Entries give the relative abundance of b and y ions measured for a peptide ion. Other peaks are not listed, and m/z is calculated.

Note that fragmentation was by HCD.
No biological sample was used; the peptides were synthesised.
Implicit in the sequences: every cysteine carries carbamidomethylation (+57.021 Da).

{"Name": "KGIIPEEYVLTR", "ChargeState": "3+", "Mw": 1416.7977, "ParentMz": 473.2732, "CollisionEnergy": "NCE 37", "Mz": [175.119, 186.124, 255.176, 276.167, 299.208, 389.251, 412.292, 488.319, 509.345, 638.387, 651.382, 767.430, 780.425, 909.468, 930.493], "rel": [52, 4, 2, 30, 19, 100, 77, 70, 8, 17, 44, 22, 16, 6, 7], "label": ["y1", "b2", "b5(2+)", "y2", "b3", "y3", "b4", "y4", "b5", "b6", "y5", "b7", "y6", "y7", "b8"]}

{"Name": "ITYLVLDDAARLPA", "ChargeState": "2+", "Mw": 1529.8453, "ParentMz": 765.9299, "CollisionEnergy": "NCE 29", "Mz": [215.139, 300.192, 378.202, 456.293, 491.286, 527.330, 590.355, 598.367, 709.388, 713.394, 828.421, 941.505, 1040.573, 1153.658, 1231.668, 1316.721], "rel": [22, 29, 39, 15, 27, 7, 17, 15, 10, 29, 54, 100, 68, 27, 24, 12], "label": ["b2", "y3", "b3", "y4", "b4", "y5", "b5", "y6", "y13(2+)", "y7", "y8", "y9", "y10", "y11", "b11", "y12"]}

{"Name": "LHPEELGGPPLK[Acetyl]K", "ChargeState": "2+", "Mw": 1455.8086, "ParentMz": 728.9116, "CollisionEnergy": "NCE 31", "Mz": [147.113, 251.150, 317.218, 527.355, 603.840, 624.408, 672.370, 681.429, 719.372, 738.451, 833.415, 851.535, 980.578, 1109.620, 1140.605, 1206.673, 1310.710], "rel": [6, 67, 9, 3, 16, 15, 9, 7, 3, 14, 3, 8, 7, 6, 3, 100, 3], "label": ["y1", "b2", "y2", "y4", "y11(2+)", "y5", "y12(2+)", "y6", "b6", "y7", "b8", "y8", "y9", "y10", "b11", "y11", "b12"]}

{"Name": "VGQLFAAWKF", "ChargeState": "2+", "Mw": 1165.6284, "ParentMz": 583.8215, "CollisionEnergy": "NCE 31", "Mz": [157.097, 166.086, 285.156, 294.181, 385.205, 398.240, 480.261, 505.777, 545.308, 551.298, 616.345, 622.335, 687.382, 769.403, 873.462, 882.487, 1010.546, 1067.567], "rel": [20, 10, 100, 61, 3, 14, 32, 3, 6, 27, 3, 41, 6, 66, 6, 44, 6, 40], "label": ["b2", "y1", "b3", "y2", "y6(2+)", "b4", "y3", "y8(2+)", "b5", "y4", "b6", "y5", "b7", "y6", "b8", "y7", "y8", "y9"]}

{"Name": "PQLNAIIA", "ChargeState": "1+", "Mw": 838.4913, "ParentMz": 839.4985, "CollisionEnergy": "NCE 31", "Mz": [226.119, 339.203, 453.246, 524.283, 637.367, 750.451], "rel": [83, 62, 36, 100, 57, 10], "label": ["b2", "b3", "b4", "b5", "b6", "b7"]}

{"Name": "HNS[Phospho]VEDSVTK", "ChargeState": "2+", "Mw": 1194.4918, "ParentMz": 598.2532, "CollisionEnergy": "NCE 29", "Mz": [147.113, 248.160, 252.109, 419.107, 434.261, 647.219, 678.330, 762.245, 777.399, 849.277, 944.397, 948.346, 1058.440], "rel": [49, 100, 82, 14, 50, 22, 27, 53, 24, 20, 29, 15, 33], "label": ["y1", "y2", "b2", "b3", "y4", "b5", "y6", "b6", "y7", "b7", "y8", "b8", "y9"]}

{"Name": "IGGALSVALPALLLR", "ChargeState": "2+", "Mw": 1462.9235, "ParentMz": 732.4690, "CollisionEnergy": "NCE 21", "Mz": [175.119, 228.134, 288.203, 299.171, 401.287, 412.255, 499.287, 514.371, 583.387, 585.408, 598.356, 647.416, 669.393, 675.927, 682.461, 782.477, 795.545, 866.582, 965.651, 1052.683, 1063.651, 1165.767, 1176.735], "rel": [3, 3, 4, 35, 4, 31, 10, 1, 1, 1, 28, 1, 22, 2, 93, 25, 44, 100, 33, 59, 1, 13, 1], "label": ["y1", "b3", "y2", "b4", "y3", "b5", "b6", "y4", "y11(2+)", "y5", "b7", "y13(2+)", "b8", "y14(2+)", "y6", "b9", "y7", "y8", "y9", "y10", "b12", "y11", "b13"]}

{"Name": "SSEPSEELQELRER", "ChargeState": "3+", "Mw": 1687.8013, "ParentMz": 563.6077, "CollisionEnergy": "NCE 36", "Mz": [175.071, 175.119, 287.177, 304.162, 415.728, 472.270, 536.791, 573.347, 601.312, 644.828, 693.355, 757.876, 801.392, 830.448], "rel": [7, 11, 3, 2, 2, 12, 13, 3, 11, 40, 100, 9, 4, 2], "label": ["b2", "y1", "y4(2+)", "y2", "y6(2+)", "y7(2+)", "y8(2+)", "y4", "y9(2+)", "y10(2+)", "y11(2+)", "y12(2+)", "y13(2+)", "y6"]}

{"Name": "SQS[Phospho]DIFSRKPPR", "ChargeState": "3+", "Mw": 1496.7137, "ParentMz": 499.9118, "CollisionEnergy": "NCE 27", "Mz": [175.119, 216.098, 327.214, 369.224, 370.730, 383.096, 444.264, 497.319, 498.123, 500.806, 558.320, 565.255, 641.819], "rel": [7, 54, 3, 12, 11, 5, 43, 4, 5, 100, 78, 5, 92], "label": ["y1", "b2", "y5(2+)", "y3", "y6(2+)", "b3", "y7(2+)", "y4", "b4", "y8(2+)", "y9(2+)", "b9(2+)", "y10(2+)"]}

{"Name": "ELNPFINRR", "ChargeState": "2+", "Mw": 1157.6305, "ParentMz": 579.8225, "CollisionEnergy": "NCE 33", "Mz": [175.119, 243.134, 331.220, 357.177, 401.738, 445.263, 454.230, 458.759, 515.301, 558.347, 601.298, 705.415, 802.468, 916.511, 984.526], "rel": [51, 36, 3, 16, 100, 8, 3, 66, 86, 8, 2, 7, 50, 15, 16], "label": ["y1", "b2", "y2", "b3", "y6(2+)", "y3", "b4", "y7(2+)", "y8(2+)", "y4", "b5", "y5", "y6", "y7", "b8"]}